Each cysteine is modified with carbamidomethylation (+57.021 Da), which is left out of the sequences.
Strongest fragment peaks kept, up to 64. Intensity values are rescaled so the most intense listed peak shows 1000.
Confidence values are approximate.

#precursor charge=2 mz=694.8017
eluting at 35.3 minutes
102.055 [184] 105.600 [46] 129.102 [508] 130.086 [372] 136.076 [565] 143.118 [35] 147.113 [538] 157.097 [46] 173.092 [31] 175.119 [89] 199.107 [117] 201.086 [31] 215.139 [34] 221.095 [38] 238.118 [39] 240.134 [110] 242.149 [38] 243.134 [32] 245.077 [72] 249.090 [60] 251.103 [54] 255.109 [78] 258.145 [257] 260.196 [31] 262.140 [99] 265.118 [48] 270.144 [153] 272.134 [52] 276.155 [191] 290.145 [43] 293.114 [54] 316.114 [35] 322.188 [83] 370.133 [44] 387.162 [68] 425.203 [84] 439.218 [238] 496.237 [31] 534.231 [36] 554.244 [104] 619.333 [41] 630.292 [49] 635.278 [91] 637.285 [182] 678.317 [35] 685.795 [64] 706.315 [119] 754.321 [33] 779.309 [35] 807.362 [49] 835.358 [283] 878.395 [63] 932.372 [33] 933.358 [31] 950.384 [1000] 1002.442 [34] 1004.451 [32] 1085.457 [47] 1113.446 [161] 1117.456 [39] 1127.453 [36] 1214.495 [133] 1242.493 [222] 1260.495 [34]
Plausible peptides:
1. DRDFTAEDYEK	confident, 99%
Modifications: none | Formula: C59H85N15O24 | Precursor error: -0.2 ppm | Intensity explained: 79% | Backbone bonds with an ion: 10 of 10 | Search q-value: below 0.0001 | Protein's organism: Homo sapiens | Order not fixed by the main ion series: none
Interpreted peaks:
E immonium 102.055
y1-H2O 129.102
y1-NH3 130.086
Y immonium 136.076
y1 147.113
int(TA) 173.092
int(AE) 201.086
int(ED) 245.077
b2-NH3 255.109
y2-H2O 258.145
int(YE-CO) 265.118
b2 272.134
y2 276.155
int(YE) 293.114
int(AED) 316.114
b3-NH3 370.133
b3 387.162
y3 439.218
b4 534.231
y4 554.244
b5 635.278
y10^2+ 637.285
a6 678.317
prec-H2O^2+ 685.795
b6 706.315
y6 754.321
a7 807.362
b7 835.358
b8-H2O 932.372
b8-NH3 933.358
b8 950.384
y8 1002.442
a9 1085.457
b9 1113.446
a10 1214.495
b10 1242.493

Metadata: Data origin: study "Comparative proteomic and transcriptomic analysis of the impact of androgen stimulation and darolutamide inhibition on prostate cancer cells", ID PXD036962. The sample originates from Homo sapiens. Sample conditions: strain: VCaP; material: prostate cancer cell line. The sample was digested using trypsin. Instrument: Q Exactive Plus (fragmentation by HCD).